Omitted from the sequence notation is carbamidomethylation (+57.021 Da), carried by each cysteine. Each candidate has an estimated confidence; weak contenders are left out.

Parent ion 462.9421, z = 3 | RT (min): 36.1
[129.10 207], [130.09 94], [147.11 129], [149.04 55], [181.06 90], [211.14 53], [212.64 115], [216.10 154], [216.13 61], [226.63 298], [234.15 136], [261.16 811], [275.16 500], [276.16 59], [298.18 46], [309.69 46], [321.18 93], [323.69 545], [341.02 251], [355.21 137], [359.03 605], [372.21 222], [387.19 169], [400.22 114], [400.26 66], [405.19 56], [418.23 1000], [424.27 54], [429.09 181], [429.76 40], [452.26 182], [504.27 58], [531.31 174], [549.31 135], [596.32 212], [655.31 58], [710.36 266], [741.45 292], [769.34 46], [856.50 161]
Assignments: y4 at 418.23, b6 2+ at 323.69, b5 2+ at 275.16, b4 2+ at 226.63, y7 at 741.45, b7 2+ at 372.21, y1-H2O at 129.10, b4 at 452.26, y5 at 531.31, b8 at 856.50, b3 at 355.21, y2 at 234.15, b5 at 549.31, y1 at 147.11, y4-H2O at 400.22, y1-NH3 at 130.09, y3 at 321.18, y2-H2O at 216.13, a4 at 424.27, int PL at 211.14, int IPS at 298.18
Peptide: PTRPPPPLIPSSK
Reliability: 0.99
Modifications: none; Molecular formula: C64H107N17O17; Explained intensity: 58%; Measured neutral mass: 1385.804 Da; Order not shown by the fragments: P1-R3

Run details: Source species: Homo sapiens. The digesting enzyme was trypsin. How were the ions fragmented? By HCD.